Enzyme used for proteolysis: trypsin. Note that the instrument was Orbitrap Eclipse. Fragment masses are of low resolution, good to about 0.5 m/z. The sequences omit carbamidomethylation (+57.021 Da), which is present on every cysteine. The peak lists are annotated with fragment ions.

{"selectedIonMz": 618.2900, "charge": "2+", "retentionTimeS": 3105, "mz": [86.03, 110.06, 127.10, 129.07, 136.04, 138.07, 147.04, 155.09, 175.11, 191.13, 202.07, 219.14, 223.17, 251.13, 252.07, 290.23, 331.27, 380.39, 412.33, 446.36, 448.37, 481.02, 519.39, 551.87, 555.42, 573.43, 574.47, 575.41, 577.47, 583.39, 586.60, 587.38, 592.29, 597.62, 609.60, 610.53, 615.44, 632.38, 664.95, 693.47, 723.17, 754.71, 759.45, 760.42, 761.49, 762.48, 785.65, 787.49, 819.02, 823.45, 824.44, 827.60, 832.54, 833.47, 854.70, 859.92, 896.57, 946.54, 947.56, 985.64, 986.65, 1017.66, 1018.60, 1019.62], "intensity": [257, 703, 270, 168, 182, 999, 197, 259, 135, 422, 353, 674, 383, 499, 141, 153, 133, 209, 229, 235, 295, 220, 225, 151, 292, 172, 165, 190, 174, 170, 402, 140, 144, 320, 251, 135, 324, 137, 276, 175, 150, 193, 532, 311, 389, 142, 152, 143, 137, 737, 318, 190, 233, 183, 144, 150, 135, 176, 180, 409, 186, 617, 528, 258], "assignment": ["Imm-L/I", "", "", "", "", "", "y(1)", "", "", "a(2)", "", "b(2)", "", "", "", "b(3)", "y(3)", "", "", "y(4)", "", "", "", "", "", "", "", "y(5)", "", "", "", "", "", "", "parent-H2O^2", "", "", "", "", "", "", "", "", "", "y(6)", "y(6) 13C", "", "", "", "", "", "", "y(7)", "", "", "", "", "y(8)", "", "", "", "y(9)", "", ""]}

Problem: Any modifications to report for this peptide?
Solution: Yes, namely oxidation on M2.

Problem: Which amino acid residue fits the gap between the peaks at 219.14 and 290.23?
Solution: The spacing comes out at 71.09. That corresponds to alanine (A), residue mass 71.04.

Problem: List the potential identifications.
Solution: AM[Oxidation]ANAWEDLAK
ID confidence: confident, 99%